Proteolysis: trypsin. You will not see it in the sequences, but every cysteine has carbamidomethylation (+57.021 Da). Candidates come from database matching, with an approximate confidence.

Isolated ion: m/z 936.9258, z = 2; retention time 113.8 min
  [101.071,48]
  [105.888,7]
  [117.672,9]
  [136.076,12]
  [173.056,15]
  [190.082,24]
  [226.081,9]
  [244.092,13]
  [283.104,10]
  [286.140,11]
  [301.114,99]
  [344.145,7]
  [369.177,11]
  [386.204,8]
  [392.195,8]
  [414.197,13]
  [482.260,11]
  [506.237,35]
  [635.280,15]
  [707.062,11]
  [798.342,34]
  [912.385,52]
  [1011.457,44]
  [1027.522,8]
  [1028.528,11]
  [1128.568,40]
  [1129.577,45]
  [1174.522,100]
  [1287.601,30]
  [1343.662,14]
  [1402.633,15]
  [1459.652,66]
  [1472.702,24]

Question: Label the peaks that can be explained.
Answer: 101.071 Q immonium | 136.076 Y immonium | 173.056 b2 | 244.092 int(DQ) | 283.104 b3-H2O | 286.140 int(IGD) | 301.114 b3 | 386.204 a4 | 392.195 y3 | 414.197 b4 | 506.237 y4 | 635.280 y5 | 798.342 y6 | 912.385 y7 | 1011.457 y8 | 1174.522 y9 | 1287.601 y10 | 1402.633 y11 | 1459.652 y12

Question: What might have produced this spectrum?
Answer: GDQIGDIYVNYENNMK (confidence 99%)

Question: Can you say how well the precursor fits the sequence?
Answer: The theoretical m/z is 936.9253, which gives an error of +0.6 ppm.